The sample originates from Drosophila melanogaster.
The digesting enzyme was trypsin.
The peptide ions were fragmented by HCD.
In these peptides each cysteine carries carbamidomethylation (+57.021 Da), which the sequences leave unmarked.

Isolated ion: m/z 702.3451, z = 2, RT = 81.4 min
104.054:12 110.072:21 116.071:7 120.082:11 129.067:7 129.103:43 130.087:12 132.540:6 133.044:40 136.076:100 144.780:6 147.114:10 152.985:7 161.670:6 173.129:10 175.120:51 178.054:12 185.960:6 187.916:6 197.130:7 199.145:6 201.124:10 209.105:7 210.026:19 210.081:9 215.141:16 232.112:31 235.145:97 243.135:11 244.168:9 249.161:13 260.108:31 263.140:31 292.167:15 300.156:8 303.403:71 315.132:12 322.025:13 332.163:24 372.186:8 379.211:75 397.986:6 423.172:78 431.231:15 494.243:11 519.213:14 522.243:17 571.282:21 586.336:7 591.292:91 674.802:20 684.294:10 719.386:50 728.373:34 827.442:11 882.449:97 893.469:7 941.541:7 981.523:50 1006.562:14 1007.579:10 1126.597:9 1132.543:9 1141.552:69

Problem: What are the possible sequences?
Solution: YVCVYKPDGFR, firm

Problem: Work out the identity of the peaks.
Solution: {"immonium F": 120.082, "immonium C(cam)": 133.044, "immonium Y": 136.076, "y1+": 175.120, "int(VC-CO)": 232.112, "a2+": 235.145, "int(VC)": 260.108, "b2+": 263.140, "int(YK)": 292.167, "y3+": 379.211, "b3+": 423.172, "y4+": 494.243, "b4+": 522.243, "y9++": 571.282, "y5+": 591.292, "y6+": 719.386, "y7+": 882.449, "y8+": 981.523, "y9+": 1141.552}